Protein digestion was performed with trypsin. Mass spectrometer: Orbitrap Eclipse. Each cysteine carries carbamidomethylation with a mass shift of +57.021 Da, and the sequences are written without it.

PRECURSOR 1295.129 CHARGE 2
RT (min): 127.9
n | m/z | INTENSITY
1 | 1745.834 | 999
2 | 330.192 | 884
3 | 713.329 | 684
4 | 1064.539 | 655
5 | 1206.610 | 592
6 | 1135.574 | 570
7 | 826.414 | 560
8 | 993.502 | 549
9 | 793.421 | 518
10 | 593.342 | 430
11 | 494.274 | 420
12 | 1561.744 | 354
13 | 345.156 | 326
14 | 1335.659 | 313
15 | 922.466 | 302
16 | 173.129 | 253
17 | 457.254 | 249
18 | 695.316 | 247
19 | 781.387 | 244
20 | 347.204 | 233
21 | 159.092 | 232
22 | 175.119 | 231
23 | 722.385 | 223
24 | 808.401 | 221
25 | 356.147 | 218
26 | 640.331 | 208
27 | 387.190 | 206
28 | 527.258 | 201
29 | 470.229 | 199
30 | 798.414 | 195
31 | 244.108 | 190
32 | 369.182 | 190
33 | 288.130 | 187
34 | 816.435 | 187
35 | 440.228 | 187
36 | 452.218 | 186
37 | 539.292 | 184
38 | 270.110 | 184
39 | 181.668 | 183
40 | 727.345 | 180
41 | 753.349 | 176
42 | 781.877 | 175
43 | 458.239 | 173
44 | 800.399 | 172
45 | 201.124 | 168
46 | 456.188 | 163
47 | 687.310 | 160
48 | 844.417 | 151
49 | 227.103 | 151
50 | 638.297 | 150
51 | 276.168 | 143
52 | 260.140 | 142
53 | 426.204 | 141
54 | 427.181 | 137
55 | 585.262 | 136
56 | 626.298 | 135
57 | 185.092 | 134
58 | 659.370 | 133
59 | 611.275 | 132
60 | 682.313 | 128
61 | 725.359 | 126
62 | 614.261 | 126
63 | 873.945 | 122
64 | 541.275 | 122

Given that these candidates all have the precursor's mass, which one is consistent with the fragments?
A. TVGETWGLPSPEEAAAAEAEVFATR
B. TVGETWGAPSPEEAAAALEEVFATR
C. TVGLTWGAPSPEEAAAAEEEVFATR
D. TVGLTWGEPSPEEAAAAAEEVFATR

TVGETWGLPSPEEAAAAEAEVFATR, option A.

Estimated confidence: confident
What each peak is:
159.092: imm(W)
173.129: a2
175.119: y1
185.092: int. PS
201.124: b2
227.103: int. PE
244.108: int. WG
276.168: y2
345.156: int. TWG
347.204: y3
356.147: int. PEE
369.182: b4-H2O
387.190: b4
427.181: int. PEEA
458.239: int. TWGL
470.229: b5-H2O
494.274: y4
593.342: y5
713.329: b7-H2O
722.385: y6
781.387: y15++
793.421: y7
826.414: b8-H2O
844.417: b8
922.466: y8
993.502: y9
1064.539: y10
1135.574: y11
1206.610: y12
1335.659: y13
1561.744: y15
1745.834: y17